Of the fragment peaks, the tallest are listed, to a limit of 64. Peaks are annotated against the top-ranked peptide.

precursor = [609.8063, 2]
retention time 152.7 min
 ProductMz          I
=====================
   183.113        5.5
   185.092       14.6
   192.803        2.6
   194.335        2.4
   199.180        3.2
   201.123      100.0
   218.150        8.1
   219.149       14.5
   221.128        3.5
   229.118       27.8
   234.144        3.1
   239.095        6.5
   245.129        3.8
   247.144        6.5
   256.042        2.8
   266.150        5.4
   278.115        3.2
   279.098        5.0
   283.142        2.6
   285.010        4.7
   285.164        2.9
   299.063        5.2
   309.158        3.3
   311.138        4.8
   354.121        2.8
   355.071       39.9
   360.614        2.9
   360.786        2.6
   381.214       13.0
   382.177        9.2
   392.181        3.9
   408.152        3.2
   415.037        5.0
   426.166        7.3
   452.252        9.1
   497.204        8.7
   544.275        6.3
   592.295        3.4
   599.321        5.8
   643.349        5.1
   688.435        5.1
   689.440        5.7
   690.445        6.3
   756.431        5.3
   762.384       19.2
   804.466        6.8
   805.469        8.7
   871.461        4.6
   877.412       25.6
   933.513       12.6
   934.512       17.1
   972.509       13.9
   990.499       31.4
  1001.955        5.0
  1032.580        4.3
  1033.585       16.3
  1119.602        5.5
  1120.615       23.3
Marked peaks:
- 218.150: y2
- 381.214: y3
- 452.252: y4
- 599.321: y5
- 762.384: y6
- 877.412: y7
- 990.499: y8
- 229.118: b2
- 201.123: a2
- 279.098: int DY
- 311.138: int YF
- 382.177: int YFA
- 392.181: int LDY
- 426.166: int DYF
- 497.204: int DYFA
Proposed peptide: DILDYFAYAK
Assignment confidence: near certain, 99%
Modifications: none
Molecular formula: C59H83N11O17
Calculated mass: 1217.5968 Da
Share of listed intensity explained: 48%
Bond coverage: 7 of 9
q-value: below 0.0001
Protein match: DUF4412 domain-containing protein (CT0109, Q8KG59)
Position in protein: 169-178
Taxon: Chlorobaculum tepidum
Observed mass: 1217.598 Da
Order taken from the database: D1-I2, A9-K10
Looks chimeric with: VFTDIVSYFK (2+, m/z 609.82): b2 247.144, y4 544.275, y5 643.349, y6 756.431, y7 871.461, y8 972.509

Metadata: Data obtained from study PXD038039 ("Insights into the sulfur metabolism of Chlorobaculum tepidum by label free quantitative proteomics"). In terms of species, the sample is from Chlorobaculum tepidum TLS. Sample details: material: whole cell lysate; time: 40 hours post incubation. Cleavage enzyme: trypsin. Ions fragmented via HCD.